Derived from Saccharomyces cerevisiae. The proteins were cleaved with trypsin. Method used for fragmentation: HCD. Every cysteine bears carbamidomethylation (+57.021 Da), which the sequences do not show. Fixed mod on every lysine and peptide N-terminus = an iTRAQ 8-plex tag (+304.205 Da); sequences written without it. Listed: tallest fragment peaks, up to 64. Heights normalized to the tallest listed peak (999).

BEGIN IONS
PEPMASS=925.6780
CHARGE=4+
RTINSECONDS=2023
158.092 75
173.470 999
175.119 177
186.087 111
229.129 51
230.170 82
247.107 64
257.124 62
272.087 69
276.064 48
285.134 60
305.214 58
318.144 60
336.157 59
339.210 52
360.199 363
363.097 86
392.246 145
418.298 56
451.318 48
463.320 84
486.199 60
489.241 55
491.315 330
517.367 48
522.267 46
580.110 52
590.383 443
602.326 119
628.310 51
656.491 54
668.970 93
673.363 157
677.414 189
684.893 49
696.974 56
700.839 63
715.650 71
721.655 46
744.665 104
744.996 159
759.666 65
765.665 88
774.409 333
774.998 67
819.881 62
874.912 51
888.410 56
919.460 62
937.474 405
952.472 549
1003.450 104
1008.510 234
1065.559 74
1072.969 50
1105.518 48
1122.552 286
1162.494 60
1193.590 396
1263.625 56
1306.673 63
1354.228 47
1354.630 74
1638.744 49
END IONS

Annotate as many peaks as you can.
y1+ +R	175.119
y4+ +GGA	360.199
y5+ +E	489.241
y6+ +L	602.326
y7+ +A	673.363
y8+ +T	774.409
y9+ +Y	937.474
y10+ +A	1008.510
y11+ +N	1122.552
y12+ +A	1193.590
y13+ +I	1306.673
b1+ +S	392.246
b2+ +V	491.315
b3+ +V	590.383
b4+ +S	677.414
b6+ +CD	952.472
b7+ +I	1065.559
b9+ +EC	1354.630
b11+ +HF	1638.744
b11++	819.881
b12++ +H	888.410
b14+++ +ND	668.970
b16+++ +TG	721.655
b17+++ +C	774.998
y1-NH3+	158.092
y2-NH3+	229.129
y9-H2O+	919.460
y11-NH3+	1105.518
b16-H2O++	1072.969
a2+	463.320
AN internal	186.087
ANA internal	257.124
CD internal	276.064
HF internal	285.134
AYT-H2O internal	318.144
AYT internal	336.157
SCD internal	363.097
tag ion	305.214

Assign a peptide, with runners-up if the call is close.
SVVSCDIECHFHNDTGCAIANAYTALEGGAR (0.99)

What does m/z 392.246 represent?
The ion b1+ gives the peak at m/z 392.246; it corresponds to the first residue (S), charge 1+.

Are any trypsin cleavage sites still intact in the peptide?
None present.